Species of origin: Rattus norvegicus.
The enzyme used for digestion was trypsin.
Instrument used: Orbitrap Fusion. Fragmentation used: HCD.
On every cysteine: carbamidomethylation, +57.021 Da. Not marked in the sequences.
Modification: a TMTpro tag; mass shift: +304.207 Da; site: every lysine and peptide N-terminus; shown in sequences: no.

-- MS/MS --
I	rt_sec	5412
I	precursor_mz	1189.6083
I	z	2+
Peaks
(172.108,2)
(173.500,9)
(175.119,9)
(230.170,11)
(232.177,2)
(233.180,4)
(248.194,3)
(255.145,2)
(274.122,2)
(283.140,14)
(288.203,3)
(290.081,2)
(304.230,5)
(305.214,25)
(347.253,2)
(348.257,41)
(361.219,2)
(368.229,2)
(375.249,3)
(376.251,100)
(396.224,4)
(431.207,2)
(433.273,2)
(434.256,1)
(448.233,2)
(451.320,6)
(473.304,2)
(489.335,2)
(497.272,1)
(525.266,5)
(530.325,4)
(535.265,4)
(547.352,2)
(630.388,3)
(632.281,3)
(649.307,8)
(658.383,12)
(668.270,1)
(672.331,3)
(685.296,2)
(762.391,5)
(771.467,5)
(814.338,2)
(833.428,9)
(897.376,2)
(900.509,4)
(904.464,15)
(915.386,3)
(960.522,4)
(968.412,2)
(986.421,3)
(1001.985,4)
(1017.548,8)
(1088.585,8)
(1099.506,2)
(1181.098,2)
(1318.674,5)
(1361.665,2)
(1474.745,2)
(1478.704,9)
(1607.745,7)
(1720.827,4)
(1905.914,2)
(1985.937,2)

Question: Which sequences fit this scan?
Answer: APGQLECETAIAALNSCLR
Estimated probability: 99%

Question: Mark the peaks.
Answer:
- b1, 376.251
- a1, 348.257
- tag ion, 305.214
- y8, 904.464
- internal PGQ, 283.140
- b4, 658.383
- y1, 175.119
- y7, 833.428
- y13, 1478.704
- y10, 1088.585
- y9, 1017.548
- y5, 649.307
- y14, 1607.745
- internal PGQLE, 525.266
- y12, 1318.674
- y6, 762.391
- b5, 771.467
- internal PGQL, 396.224
- b3, 530.325
- y4, 535.265
- b6, 900.509
- y18^2+, 1001.985
- y15, 1720.827
- y5-NH3, 632.281
- a4, 630.388
- y2, 288.203
- y18-NH3, 1985.937
- p-NH3^2+, 1181.098
- b2, 473.304
- b10, 1361.665
- internal PGQLEC, 685.296
- y3, 448.233
- y3-NH3, 431.207
- y17, 1905.914
- internal CL, 274.122
- b11, 1474.745
- internal EC, 290.081

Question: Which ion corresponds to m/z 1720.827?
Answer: The m/z 1720.827 peak is y15, meaning the last 15 residues (LECETAIAALNSCLR), charge 1+.

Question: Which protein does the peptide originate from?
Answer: Talin 1 (Tln1, G3V852), residues 1704 to 1722 (not unique: other genes encoding it, 1).